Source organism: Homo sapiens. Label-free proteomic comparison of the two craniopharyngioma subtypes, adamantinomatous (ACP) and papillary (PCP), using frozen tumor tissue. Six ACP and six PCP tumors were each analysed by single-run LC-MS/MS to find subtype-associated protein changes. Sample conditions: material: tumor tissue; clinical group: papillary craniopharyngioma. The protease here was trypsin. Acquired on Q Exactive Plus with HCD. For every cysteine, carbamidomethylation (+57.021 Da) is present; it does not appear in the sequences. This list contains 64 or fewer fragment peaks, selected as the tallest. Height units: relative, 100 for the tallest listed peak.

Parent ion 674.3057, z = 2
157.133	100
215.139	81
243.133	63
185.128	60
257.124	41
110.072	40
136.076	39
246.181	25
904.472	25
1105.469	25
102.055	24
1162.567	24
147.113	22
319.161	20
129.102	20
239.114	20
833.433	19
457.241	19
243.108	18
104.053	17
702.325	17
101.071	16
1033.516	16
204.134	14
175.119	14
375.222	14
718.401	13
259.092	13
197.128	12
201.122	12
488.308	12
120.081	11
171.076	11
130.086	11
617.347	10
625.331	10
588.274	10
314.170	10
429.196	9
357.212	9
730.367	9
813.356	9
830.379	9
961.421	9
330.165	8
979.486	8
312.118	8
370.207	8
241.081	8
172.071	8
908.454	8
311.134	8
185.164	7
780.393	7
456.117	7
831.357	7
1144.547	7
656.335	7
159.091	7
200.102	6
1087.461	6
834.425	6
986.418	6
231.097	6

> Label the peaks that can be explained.
257.124	y2+ +HT
370.207	y3+ +I
457.241	y4+ +S
588.274	y5+ +M
702.325	y6+ +N
830.379	y7+ +Q
961.421	y8+ +M
1105.469	y10+ +SG
243.133	b2+ +LE
330.165	b3+ +S
102.055	y1-H2O+
239.114	y2-H2O+
813.356	y7-NH3+
1087.461	y10-H2O+
215.139	a2+
101.071	imm(Q)
104.053	imm(M)
110.072	imm(H)

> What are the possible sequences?
LESGMQNMSIHT, very high